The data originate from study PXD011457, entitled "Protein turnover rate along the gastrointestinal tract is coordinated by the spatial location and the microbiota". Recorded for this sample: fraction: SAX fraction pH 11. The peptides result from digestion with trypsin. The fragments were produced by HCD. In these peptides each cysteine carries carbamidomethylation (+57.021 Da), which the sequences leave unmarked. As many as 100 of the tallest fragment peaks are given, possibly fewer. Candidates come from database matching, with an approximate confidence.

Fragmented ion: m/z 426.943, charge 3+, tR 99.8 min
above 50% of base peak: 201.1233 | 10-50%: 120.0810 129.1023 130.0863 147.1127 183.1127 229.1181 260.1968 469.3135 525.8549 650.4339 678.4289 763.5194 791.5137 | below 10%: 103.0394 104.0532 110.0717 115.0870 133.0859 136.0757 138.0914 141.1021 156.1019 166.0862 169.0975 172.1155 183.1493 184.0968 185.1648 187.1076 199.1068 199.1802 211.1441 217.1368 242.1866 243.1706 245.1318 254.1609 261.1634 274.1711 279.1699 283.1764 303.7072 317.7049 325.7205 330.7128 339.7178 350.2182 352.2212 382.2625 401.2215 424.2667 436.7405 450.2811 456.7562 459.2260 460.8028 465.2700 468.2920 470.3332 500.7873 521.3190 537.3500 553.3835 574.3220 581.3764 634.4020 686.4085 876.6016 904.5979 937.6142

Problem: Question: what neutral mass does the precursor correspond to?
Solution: That works out to 1277.807 Da: (m/z − 1.00728) × 3.

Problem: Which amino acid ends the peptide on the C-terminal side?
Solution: Lysine, i.e. K.

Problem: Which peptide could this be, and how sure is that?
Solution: DLLPRLTPILK (99%)

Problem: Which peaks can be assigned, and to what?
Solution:
  147.1127 y1
  260.1968 y2
  470.3332 y4
  937.6142 y8
  469.3135 y8^2+
  525.8549 y9^2+
  229.1181 b2
  129.1023 y1-18
  130.0863 y1-17
  242.1866 y2-18
  243.1706 y2-17
  460.8028 y8-17^2+
  201.1233 a2
  468.2920 internal-PRLT
  678.4289 internal-PRLTPI